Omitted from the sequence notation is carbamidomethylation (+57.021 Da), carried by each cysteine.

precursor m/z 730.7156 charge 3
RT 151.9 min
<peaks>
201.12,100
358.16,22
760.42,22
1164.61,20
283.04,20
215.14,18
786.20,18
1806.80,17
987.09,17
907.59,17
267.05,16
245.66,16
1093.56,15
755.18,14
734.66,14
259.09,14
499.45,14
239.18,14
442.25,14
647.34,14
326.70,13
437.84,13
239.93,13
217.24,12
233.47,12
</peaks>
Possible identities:
  DIELAEELLAWFLEENKK (0.90)
Elemental formula: C101H156N22O32 | Error: -0.3 ppm | Bonds covered: 5 of 17 | Source protein: Clathrin heavy chain (cltca, A0A671V0B5) | Position in protein: 1551-1568 | Species: Sparus aurata | Residues the ladder does not order: D1-E3, L4-L9, W11-F12, E14-K18
Annotated peaks: a2 201.12, EE internal 259.09, b3 358.16, y5 647.34, y6 760.42, y8 1093.56, y9 1164.61

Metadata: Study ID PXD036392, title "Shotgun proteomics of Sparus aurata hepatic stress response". The sample was prepared from Sparus aurata. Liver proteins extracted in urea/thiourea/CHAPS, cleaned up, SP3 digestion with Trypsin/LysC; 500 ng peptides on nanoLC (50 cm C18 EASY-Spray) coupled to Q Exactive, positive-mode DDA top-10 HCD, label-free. The proteins underwent trypsin digestion. Spectra from Q Exactive.